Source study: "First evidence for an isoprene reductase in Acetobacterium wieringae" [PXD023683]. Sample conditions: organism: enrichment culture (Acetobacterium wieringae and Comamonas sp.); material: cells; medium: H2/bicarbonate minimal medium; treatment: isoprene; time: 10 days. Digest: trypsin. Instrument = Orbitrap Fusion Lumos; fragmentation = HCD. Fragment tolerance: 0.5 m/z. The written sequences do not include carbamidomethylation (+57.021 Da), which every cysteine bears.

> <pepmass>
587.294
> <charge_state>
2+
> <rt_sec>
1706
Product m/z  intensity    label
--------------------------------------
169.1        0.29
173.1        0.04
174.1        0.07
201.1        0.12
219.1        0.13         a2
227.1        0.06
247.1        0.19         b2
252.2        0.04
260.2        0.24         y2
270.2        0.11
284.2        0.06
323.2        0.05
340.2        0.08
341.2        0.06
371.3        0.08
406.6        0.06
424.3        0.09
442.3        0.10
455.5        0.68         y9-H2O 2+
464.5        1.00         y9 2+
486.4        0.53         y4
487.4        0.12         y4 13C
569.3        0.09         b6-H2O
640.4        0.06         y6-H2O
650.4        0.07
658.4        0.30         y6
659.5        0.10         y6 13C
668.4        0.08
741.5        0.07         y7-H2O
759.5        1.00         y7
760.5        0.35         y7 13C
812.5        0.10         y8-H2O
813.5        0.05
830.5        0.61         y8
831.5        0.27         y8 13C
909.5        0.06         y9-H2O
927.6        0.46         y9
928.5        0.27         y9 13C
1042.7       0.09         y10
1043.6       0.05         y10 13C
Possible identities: {"MDPATATPELK": "almost certain"}
Mods: none | Calculated mass: 1172.5747 Da | Cleavages seen: 7 of 10 | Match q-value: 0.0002 | Neutral mass: 1172.573 Da | Residues the ladder does not order: A6-T7, P8-E9, L10-K11